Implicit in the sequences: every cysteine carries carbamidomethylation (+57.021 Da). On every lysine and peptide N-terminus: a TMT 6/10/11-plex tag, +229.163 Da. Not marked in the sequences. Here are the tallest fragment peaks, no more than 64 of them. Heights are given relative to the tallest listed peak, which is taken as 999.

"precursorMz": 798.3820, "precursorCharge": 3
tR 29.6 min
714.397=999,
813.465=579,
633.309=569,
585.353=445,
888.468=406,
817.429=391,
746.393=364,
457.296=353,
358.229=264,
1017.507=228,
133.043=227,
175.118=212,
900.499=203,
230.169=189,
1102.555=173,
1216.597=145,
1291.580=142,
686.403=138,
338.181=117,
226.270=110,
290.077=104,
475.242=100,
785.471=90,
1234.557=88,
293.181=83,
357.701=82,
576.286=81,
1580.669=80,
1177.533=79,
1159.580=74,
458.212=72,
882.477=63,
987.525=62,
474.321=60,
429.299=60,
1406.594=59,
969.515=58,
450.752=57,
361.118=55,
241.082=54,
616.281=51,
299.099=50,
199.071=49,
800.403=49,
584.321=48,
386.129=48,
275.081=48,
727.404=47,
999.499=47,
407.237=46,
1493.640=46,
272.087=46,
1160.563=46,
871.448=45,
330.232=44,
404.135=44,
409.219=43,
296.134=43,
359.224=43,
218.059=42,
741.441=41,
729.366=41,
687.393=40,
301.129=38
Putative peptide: QVQEVSSDGGCEAALGTHYR
Confidence: 0.99
PTMs: only the fixed ones; Explained intensity: 88%; Cleavages seen: 19 of 19; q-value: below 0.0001; Taxon: Homo sapiens; Observed mass: 2392.124 Da; Order not shown by the fragments: none
Assigned peaks:
714.397  b4
813.465  b5
633.309  y5
585.353  b3
888.468  y8
817.429  y7
746.393  y6
457.296  b2
358.229  b1
1017.507  y9
133.043  immonium C(cam)
175.118  y1
900.499  b6
230.169  tag ion
1102.555  b8
1216.597  b10
1291.580  y12
686.403  a4
338.181  y2
290.077  internal-CE
475.242  y3
785.471  a5
1234.557  y11
576.286  y4
1580.669  y15
1177.533  y10
1159.580  b9
458.212  y3-NH3
882.477  b6-H2O
987.525  b7
429.299  a2
969.515  b7-H2O
361.118  internal-CEA
616.281  y5-NH3
800.403  y7-NH3
275.081  internal-GGC
999.499  y9-H2O
1493.640  y14
871.448  y8-NH3
330.232  a1
409.219  y7++
296.134  internal-GTH
218.059  internal-GC
729.366  y6-NH3
301.129  internal-HY

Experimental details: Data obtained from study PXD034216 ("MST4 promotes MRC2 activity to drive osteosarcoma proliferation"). The biological source of the sample is Homo sapiens. Sample conditions: strain: SaOS-2; material: osteosarcoma cells; tmt mix: MST4 overexpression and empty vector control, three replicates each. Enzyme: trypsin. The instrument in this experiment was Orbitrap Fusion; ions were fragmented by HCD.